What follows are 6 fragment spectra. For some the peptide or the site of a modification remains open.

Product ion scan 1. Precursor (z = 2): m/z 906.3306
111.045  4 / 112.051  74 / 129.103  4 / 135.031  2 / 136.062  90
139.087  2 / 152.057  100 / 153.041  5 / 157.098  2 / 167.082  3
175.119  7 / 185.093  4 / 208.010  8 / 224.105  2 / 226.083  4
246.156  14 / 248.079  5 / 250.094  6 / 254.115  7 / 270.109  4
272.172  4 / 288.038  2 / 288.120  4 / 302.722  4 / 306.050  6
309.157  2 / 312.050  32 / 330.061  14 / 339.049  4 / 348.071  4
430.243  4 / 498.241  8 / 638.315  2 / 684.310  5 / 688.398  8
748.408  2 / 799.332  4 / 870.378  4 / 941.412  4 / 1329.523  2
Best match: S(ph)PSMDDSAAADADHDAR
ID confidence: likely
Other contenders: SPS(ph)MDDSAAADADHDAR (long shot); SPSMDDS(ph)AAADADHDAR (long shot)
The site of the modification is ambiguous.
Species: Neurospora crassa
Peak identities (top candidate): 167.082: b(2)-H3PO4; 175.119: y(1); 246.156: y(2); 254.115: b(3)-H3PO4; 498.241: y(4); 684.310: y(6); 799.332: y(7); 870.378: y(8); 941.412: y(9); 1329.523: y(13)

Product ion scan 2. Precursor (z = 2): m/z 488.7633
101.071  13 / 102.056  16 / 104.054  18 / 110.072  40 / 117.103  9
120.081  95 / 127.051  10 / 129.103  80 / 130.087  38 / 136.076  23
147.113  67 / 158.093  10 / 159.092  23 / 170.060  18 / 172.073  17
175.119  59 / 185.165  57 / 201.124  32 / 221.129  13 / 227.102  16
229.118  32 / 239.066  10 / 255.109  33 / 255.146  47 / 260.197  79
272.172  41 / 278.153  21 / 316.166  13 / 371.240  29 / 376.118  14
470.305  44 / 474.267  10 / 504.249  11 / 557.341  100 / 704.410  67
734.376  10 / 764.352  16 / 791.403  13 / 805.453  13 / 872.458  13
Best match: NGTFSVVPR
ID confidence: near certain
Share of listed intensity explained: 44%
Species: Neurospora crassa
Peak identities: 120.081: imm. F; 158.093: y(1)-NH3; 172.073: b(2); 175.119: y(1); 255.109: b(3)-H2O; 255.146: y(2)-NH3; 272.172: y(2); 371.240: y(3); 470.305: y(4); 557.341: y(5); 704.410: y(6); 805.453: y(7)

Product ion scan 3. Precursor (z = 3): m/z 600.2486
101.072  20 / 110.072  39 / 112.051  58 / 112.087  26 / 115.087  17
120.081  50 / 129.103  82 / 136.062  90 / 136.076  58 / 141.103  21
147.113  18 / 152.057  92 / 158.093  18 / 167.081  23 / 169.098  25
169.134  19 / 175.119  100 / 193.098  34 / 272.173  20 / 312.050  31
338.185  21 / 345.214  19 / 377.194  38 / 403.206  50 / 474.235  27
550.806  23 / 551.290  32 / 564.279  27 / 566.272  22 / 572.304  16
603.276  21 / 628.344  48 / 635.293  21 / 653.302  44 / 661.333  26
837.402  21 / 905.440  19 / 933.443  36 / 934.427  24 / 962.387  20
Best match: GYRPPS(ph)S(ph)QISYGGNR
ID confidence: likely
Other contenders: GYRPPSS(ph)QIS(ph)YGGNR (long shot)
The site of the modification is ambiguous.
Species: Neurospora crassa
Peak identities (top candidate): 101.072: imm. Q; 112.087: imm. R-NH3; 136.076: imm. Y; 158.093: y(1)-NH3; 175.119: y(1); 193.098: a(2); 377.194: b(3); 403.206: y(4); 566.272: y(5); 635.293: y(6)-H2O; 653.302: y(6)

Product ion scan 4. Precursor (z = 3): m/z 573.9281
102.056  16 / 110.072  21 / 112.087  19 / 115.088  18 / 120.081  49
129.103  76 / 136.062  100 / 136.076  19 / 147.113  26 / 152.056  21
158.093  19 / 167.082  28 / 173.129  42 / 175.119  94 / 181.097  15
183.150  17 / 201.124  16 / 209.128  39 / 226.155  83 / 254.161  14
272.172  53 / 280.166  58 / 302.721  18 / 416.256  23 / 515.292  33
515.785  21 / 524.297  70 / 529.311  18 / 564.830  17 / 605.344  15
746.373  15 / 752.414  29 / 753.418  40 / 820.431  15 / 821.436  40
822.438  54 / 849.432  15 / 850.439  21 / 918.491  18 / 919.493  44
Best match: RPS(ph)HSSELSGADPTAK
ID confidence: long shot
Other contenders: RPSHSS(ph)ELSGADPTAK (long shot); RPSHS(ph)SELSGADPTAK (long shot)
The site of the modification is ambiguous.
Species: Neurospora crassa
Peak identities (top candidate): 102.056: imm. E; 110.072: imm. H; 112.087: imm. R-NH3; 129.103: y(1)-H2O; 147.113: y(1); 201.124: y(2)-NH3; 254.161: b(2); 416.256: y(4); 746.373: y(8)

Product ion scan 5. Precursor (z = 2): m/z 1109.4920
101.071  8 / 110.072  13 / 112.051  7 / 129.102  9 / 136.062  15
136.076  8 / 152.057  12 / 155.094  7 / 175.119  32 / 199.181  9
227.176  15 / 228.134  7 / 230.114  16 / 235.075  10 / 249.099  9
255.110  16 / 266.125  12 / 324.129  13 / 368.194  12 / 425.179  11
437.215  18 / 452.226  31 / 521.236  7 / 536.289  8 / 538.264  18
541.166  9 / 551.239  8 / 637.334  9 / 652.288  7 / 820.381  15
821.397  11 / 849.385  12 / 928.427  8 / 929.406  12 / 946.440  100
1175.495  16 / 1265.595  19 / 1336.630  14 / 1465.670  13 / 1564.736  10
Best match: TSS(ph)ANIVEAGVYPPANDNYR
ID confidence: long shot
Other contenders: TS(ph)SANIVEAGVYPPANDNYR (long shot); T(ph)SSANIVEAGVYPPANDNYR (long shot)
The site of the modification is ambiguous.
Species: Neurospora crassa
Peak identities (top candidate): 136.076: imm. Y; 175.119: y(1); 228.134: int NI; 452.226: y(3); 541.166: b(5); 849.385: y(7); 928.427: y(8)-H2O; 929.406: y(8)-NH3; 946.440: y(8); 1265.595: y(11); 1336.630: y(12); 1465.670: y(13); 1564.736: y(14)

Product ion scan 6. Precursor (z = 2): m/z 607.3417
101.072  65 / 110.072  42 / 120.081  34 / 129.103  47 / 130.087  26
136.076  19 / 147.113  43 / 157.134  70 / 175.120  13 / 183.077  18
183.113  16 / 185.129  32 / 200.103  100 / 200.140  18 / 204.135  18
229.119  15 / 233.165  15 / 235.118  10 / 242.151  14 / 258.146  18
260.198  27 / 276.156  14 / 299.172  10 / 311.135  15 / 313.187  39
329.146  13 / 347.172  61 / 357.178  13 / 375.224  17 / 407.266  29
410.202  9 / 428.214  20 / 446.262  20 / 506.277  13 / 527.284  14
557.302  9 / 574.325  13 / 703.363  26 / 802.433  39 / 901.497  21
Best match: ALQVVEQAVEK
ID confidence: near certain
Share of listed intensity explained: 55%
Species: Neurospora crassa
Peak identities: 101.072: imm. Q; 129.103: y(1)-H2O; 130.087: y(1)-NH3; 147.113: y(1); 157.134: a(2); 185.129: b(2); 258.146: y(2)-H2O; 276.156: y(2); 299.172: int QAV; 311.135: int EQA-H2O; 313.187: b(3); 329.146: int EQA; 357.178: int VEQ; 375.224: y(3); 428.214: int VEQA; 446.262: y(4); 506.277: y(9)-H2O²⁺; 574.325: y(5); 703.363: y(6); 802.433: y(7); 901.497: y(8)

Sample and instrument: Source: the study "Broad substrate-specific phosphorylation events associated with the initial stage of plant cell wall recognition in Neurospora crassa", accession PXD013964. The material is from Neurospora crassa. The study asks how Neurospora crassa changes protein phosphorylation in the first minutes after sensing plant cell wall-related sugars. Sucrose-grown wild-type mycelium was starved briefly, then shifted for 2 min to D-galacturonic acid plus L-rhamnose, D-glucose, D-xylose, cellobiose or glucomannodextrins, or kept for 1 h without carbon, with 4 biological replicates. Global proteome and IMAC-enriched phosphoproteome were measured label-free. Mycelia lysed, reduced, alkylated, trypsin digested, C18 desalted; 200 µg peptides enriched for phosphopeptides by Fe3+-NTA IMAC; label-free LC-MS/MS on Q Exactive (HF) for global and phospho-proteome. Proteolysis was carried out with trypsin.